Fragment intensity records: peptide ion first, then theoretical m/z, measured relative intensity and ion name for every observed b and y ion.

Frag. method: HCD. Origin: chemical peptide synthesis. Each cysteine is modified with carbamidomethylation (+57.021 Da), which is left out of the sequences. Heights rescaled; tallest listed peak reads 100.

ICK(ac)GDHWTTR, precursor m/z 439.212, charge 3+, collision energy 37
175.119 | 57.0 y1+
274.122 | 3.0 b2+
276.167 | 21.0 y2+
350.680 | 28.0 y5++
377.214 | 76.0 y3+
408.193 | 8.0 y6++
436.704 | 20.0 y7++
521.757 | 36.0 y8++
563.294 | 100.0 y4+
601.772 | 12.0 y9++
700.353 | 98.0 y5+
815.379 | 15.0 y6+
872.401 | 93.0 y7+
1042.506 | 11.0 y8+

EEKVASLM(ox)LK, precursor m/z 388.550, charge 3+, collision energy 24
147.113 | 11.7 y1+
260.197 | 22.1 y2+
260.662 | 10.4 y4++
304.178 | 14.3 y5++
339.696 | 3.9 y6++
387.187 | 1.3 b3+
407.232 | 79.2 y3+
453.278 | 6.5 y8++
486.256 | 3.9 b4+
517.799 | 2.6 y9++
520.316 | 57.1 y4+
557.293 | 1.3 b5+
607.348 | 100.0 y5+
644.325 | 1.3 b6+
678.385 | 19.5 y6+
777.454 | 2.6 y7+

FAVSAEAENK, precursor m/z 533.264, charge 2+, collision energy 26
147.113 | 1.0 y1+
219.113 | 85.0 b2+
261.156 | 6.0 y2+
318.181 | 14.0 b3+
374.677 | 1.0 y7++
390.198 | 3.0 y3+
405.213 | 5.0 b4+
424.211 | 15.0 y8++
461.235 | 8.0 y4+
476.250 | 1.0 b5+
590.278 | 14.0 y5+
605.293 | 1.0 b6+
661.315 | 27.0 y6+
748.347 | 100.0 y7+
847.416 | 80.0 y8+
918.453 | 17.0 y9+

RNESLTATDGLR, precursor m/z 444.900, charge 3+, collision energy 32
175.119 | 26.0 y1+
244.117 | 4.0 b4++
271.151 | 9.0 b2+
281.153 | 4.0 y5++
288.203 | 4.0 y2+
345.224 | 100.0 y3+
351.182 | 12.0 b6++
400.194 | 36.0 b3+
460.251 | 53.0 y4+
487.226 | 96.0 b4+
561.299 | 82.0 y5+
600.310 | 65.0 b5+
632.336 | 54.0 y6+
701.358 | 20.0 b6+
733.384 | 31.0 y7+
772.395 | 9.0 b7+
846.468 | 1.0 y8+

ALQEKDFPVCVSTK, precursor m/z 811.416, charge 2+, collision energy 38
147.113 | 41.0 y1+
185.128 | 50.0 b2+
248.160 | 38.0 y2+
313.187 | 36.0 b3+
335.193 | 72.0 y3+
434.261 | 33.0 y4+
442.230 | 13.0 b4+
465.240 | 4.0 b8++
570.325 | 4.0 b5+
594.292 | 58.0 y5+
685.352 | 30.0 b6+
693.360 | 12.0 y6+
719.356 | 4.0 y12++
790.413 | 100.0 y7+
832.420 | 34.0 b7+
929.473 | 4.0 b8+
937.481 | 43.0 y8+
1028.541 | 14.0 b9+
1052.508 | 37.0 y9+
1180.603 | 25.0 y10+
1188.572 | 3.0 b10+
1309.646 | 16.0 y11+

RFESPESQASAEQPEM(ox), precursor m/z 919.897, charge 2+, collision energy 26
166.053 | 6.0 y1+
295.096 | 3.0 y2+
392.149 | 100.0 y3+
433.219 | 3.0 b3+
516.741 | 2.0 b9++
520.207 | 5.0 y4+
560.257 | 2.0 b10++
649.250 | 3.0 y5+
660.297 | 3.0 b12++
720.287 | 3.0 y6+
724.326 | 2.0 b13++
746.347 | 5.0 b6+
807.319 | 5.0 y7+
833.379 | 3.0 b7+
837.374 | 2.0 b15++
878.356 | 3.0 y8+
961.437 | 8.0 b8+
1032.474 | 11.0 b9+
1119.506 | 7.0 b10+
1190.544 | 10.0 b11+
1319.586 | 22.0 b12+
1447.645 | 69.0 b13+

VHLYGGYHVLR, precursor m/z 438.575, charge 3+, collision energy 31
175.119 | 54.4 y1+
237.135 | 100.0 b2+
262.669 | 54.4 y4++
288.203 | 47.4 y2+
344.200 | 7.0 y5++
350.219 | 29.8 b3+
372.711 | 15.8 y6++
387.271 | 79.0 y3+
401.222 | 56.2 y7++
464.227 | 3.5 b8++
482.754 | 100.0 y8++
513.282 | 5.3 b4+
524.330 | 45.6 y4+
539.296 | 47.4 y9++
607.825 | 7.0 y10++
627.325 | 12.3 b6+
687.394 | 8.8 y5+
744.415 | 15.8 y6+
790.388 | 10.5 b7+
801.437 | 94.8 y7+
964.500 | 40.4 y8+

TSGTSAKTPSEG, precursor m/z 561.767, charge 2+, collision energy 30
189.087 | 100.0 b2+
205.082 | 15.0 y2+
246.108 | 20.0 b3+
347.156 | 20.0 b4+
389.167 | 67.0 y4+
490.214 | 31.0 y5+
618.309 | 36.0 y6+
633.320 | 15.0 b7+
689.346 | 39.0 y7+
734.368 | 33.0 b8+
776.378 | 87.0 y8+
877.426 | 23.0 y9+
918.453 | 20.0 b10+
934.448 | 85.0 y10+

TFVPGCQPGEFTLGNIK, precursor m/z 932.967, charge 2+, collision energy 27
147.113 | 1.0 y1+
249.123 | 23.0 b2+
348.192 | 3.0 b3+
431.261 | 3.0 y4+
645.393 | 2.0 y6+
682.337 | 1.0 y12++
759.375 | 100.0 y14++
790.355 | 2.0 b7+
792.461 | 3.0 y7+
808.909 | 14.0 y15++
978.525 | 1.0 y9+
1075.578 | 24.0 y10+
1203.637 | 2.0 y11+
1363.667 | 1.0 y12+
1420.689 | 2.0 y13+
1517.742 | 20.0 y14+